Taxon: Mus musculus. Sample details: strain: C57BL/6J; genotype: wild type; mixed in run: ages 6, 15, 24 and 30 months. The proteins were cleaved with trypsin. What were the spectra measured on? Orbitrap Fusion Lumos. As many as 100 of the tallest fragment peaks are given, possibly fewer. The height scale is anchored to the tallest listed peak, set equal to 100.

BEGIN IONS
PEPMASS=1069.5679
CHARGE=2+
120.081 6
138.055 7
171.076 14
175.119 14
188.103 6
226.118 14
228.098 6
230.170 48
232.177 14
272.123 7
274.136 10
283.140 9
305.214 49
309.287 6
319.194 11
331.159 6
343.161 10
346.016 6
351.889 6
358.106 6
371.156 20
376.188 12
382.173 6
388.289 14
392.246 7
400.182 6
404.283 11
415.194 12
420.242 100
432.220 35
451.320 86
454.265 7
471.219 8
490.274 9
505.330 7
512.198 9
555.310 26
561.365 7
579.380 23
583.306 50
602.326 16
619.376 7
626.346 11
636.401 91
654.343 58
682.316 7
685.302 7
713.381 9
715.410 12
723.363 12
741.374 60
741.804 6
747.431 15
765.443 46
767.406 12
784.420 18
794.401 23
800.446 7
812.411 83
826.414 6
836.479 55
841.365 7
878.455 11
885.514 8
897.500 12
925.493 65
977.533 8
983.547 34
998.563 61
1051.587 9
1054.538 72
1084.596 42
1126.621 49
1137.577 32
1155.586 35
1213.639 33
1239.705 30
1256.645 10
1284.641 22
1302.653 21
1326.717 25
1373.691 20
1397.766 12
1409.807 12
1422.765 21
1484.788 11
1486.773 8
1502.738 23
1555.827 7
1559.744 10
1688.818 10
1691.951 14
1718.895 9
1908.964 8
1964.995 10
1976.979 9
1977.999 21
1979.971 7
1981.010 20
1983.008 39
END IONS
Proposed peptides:
* (tmtpro)-DYASALETFAEGQK(tmtpro)	99%
Modifications: a TMTpro tag on the N-terminus and a TMTpro tag on K14
Elemental formula: C83[13C]14H150N18[15N]4O31
Monoisotopic mass: 2137.1188 Da
Precursor mass error: +1.1 ppm
Intensity explained: 62%
Bonds covered: 13 of 13
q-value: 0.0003
From protein: Protein SGT1 homolog (Sugt1, Q9CX34)
Organism: Mus musculus
Observed mass: 2137.121 Da
Residues the ladder does not order: none
Peak labels: imm(F) (120.081), cleaved tag (305.214), a1 (392.246), b1 (420.242), y1 (451.320), a2 (555.310), y2-H2O (561.365), y2 (579.380), b2 (583.306), y3-NH3 (619.376), a3 (626.346), y3 (636.401), b3 (654.343), a4 (713.381), b4-H2O (723.363), b4 (741.374), y4-H2O (747.431), y4 (765.443), a5 (784.420), b5-H2O (794.401), b5 (812.411), y5 (836.479), a6 (897.500), b6 (925.493), y6 (983.547), b7 (1054.538), y7 (1084.596), b8-H2O (1137.577), b8 (1155.586), y8 (1213.639), b9-H2O (1284.641), b9 (1302.653), y9 (1326.717), b10 (1373.691), y10 (1397.766), y11 (1484.788), b11 (1502.738), y12 (1555.827), b12 (1559.744), y13 (1718.895)